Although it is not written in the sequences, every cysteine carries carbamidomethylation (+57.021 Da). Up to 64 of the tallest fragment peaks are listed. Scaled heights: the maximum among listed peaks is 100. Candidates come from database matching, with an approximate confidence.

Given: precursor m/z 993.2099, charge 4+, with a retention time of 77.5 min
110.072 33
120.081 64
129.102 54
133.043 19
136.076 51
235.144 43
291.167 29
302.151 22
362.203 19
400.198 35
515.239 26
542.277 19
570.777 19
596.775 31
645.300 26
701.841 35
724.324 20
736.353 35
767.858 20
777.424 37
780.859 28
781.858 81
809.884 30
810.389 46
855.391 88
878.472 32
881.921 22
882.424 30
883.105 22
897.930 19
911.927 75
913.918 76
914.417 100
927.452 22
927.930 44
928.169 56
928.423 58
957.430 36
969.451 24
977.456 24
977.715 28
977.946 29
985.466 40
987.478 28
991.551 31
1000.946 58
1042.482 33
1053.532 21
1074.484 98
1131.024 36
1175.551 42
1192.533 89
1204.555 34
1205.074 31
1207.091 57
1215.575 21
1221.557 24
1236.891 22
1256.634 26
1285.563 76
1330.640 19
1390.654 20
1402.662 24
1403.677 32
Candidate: YVHDDGRVSYPLCFIFSSPVGCKPEQQM(ox)MYAGSK, weak; YVHDDGRVSYPLCFIFSSPVGCKPEQQMM(ox)YAGSK, weak
These differ only in where the modification sits.
Species: Homo sapiens
Precursor neutral mass: 3968.810 Da
Fragment ions (top candidate): 110.072: imm H; 120.081: imm F; 129.102: y1-H2O; 133.043: imm C(cam); 136.076: imm Y; 235.144: a2; 291.167: y3; 362.203: y4; 400.198: b3; 515.239: b9(2+); 542.277: internal-PVGCK; 596.775: b10(2+); 645.300: b11(2+); 701.841: b12(2+); 781.858: b13(2+); 855.391: b14(2+); 881.921: y16-CH4SO(2+); 882.424: y16-CH4SO(2+)+i; 911.927: b15(2+); 913.918: y16(2+); 914.417: y16(2+)+i; 957.430: y17(2+); 985.466: b16(2+); 1000.946: y18(2+); 1042.482: y19-CH4SO(2+); 1074.484: y19(2+); 1131.024: y20(2+); 1192.533: b10; 1204.555: y21(2+); 1221.557: y11-CH4SO; 1285.563: y11; 1402.662: b12; 1403.677: b12+i

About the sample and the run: The origin of the sample is Homo sapiens. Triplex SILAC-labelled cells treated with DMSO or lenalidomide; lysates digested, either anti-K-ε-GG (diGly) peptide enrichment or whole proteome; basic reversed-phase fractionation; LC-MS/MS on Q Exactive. The peptides come from proteins digested with trypsin. MS2 fragmentation method: HCD.